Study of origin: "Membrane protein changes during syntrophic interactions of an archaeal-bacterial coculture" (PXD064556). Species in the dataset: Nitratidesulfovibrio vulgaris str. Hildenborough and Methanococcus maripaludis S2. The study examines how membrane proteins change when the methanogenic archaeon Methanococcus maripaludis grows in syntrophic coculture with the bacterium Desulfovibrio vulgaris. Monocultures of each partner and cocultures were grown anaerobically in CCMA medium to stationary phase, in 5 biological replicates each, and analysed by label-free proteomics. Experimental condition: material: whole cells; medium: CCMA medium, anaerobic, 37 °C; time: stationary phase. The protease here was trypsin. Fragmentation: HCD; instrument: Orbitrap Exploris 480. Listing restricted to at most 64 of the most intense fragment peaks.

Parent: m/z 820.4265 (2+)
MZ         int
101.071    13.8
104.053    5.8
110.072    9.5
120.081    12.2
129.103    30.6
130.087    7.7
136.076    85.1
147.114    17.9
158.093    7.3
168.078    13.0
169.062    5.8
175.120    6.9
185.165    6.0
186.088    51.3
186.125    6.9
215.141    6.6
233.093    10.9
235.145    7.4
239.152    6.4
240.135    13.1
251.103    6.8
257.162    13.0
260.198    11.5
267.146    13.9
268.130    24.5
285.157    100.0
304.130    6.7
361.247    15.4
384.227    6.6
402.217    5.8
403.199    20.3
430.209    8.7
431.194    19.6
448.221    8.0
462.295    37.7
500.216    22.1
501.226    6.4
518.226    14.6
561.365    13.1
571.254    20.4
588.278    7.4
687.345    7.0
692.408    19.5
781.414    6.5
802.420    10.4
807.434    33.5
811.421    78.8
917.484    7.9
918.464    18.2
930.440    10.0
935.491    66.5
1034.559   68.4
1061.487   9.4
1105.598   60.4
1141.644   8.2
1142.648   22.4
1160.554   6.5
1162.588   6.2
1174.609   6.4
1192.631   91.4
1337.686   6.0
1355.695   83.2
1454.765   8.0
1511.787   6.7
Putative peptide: QGVYSAVQDMVTTLK
Certainty: 0.99
PTMs: none
Chemical formula: C71H118N18O24S
Theoretical neutral mass: 1638.8287 Da
Precursor mass error: +5.9 ppm
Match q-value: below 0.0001
Source protein: Methyl-accepting chemotaxis protein (DVU_1975, Q72AL7)
Position in protein: 265-279
Species: Nitratidesulfovibrio vulgaris
Interpreted peaks: {"a1": 101.071, "Imm-M": 104.053, "y1-H2O": 129.103, "y1-NH3": 130.087, "Imm-Y": 136.076, "y1": 147.114, "a2": 158.093, "b2-H2O": 168.078, "b2-NH3": 169.062, "b2": 186.088, "int. TL": 215.141, "int. YS-H2O": 233.093, "int. YS": 251.103, "a3": 257.162, "y2": 260.198, "b3-H2O": 267.146, "b3-NH3": 268.130, "b3": 285.157, "y3": 361.247, "b4-H2O": 430.209, "b4-NH3": 431.194, "b4": 448.221, "y4": 462.295, "b5-NH3": 518.226, "y5": 561.365, "b6-H2O": 588.278, "b7-H2O": 687.345, "y6": 692.408, "y7": 807.434, "p-H2O²⁺": 811.421, "y8-H2O": 917.484, "y8-NH3": 918.464, "b9-H2O": 930.440, "y8": 935.491, "y9": 1034.559, "b10-H2O": 1061.487, "y10": 1105.598, "b11-H2O": 1160.554, "y11": 1192.631, "y12-H2O": 1337.686, "y12": 1355.695, "y13": 1454.765, "y14": 1511.787}